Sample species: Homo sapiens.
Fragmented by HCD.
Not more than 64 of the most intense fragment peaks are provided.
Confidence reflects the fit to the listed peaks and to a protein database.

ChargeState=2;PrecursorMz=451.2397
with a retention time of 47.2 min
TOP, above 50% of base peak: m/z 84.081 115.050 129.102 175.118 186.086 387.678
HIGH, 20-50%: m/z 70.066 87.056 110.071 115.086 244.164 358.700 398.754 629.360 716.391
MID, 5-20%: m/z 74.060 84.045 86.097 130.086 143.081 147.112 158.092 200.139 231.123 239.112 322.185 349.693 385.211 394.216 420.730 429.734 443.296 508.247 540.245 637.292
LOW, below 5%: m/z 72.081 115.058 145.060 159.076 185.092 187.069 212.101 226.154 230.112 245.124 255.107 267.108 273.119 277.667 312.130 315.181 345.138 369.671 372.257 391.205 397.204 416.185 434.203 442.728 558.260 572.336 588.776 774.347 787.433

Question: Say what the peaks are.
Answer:
imm. P: 70.066
imm. E-H2O: 84.045
imm. K-NH3: 84.081
a(1): 87.056
b(1): 115.050
y(1)-H2O: 129.102
y(1)-NH3: 130.086
internal SG: 145.060
y(1): 147.112
a(2): 158.092
internal AS: 159.076
b(2): 186.086
internal GE: 187.069
internal AK: 200.139
y(2)-H2O: 226.154
y(2): 244.164
a(3): 245.124
b(3)-H2O: 255.107
b(3): 273.119
y(5)-H2O 2+: 277.667
b(4)-H2O: 312.130
y(6) 2+: 315.181
internal ASGE: 345.138
y(7)-H2O 2+: 349.693
y(7) 2+: 358.700
b(8)-NH3 2+: 369.671
y(3): 372.257
y(8)-H2O 2+: 385.211
y(8) 2+: 394.216
p-NH3 2+: 442.728
y(4): 443.296
y(5): 572.336
y(6): 629.360
y(7): 716.391
y(8): 787.433

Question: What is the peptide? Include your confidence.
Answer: [Carbamyl]-AASGEAKPK (near certain)

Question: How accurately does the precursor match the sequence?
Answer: Theoretical m/z = 451.2405, thus error = -1.8 ppm.

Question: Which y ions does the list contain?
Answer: y1, y2, y3, y4, y5, y6, y7 and y8.

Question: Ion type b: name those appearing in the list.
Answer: b1, b2 and b3.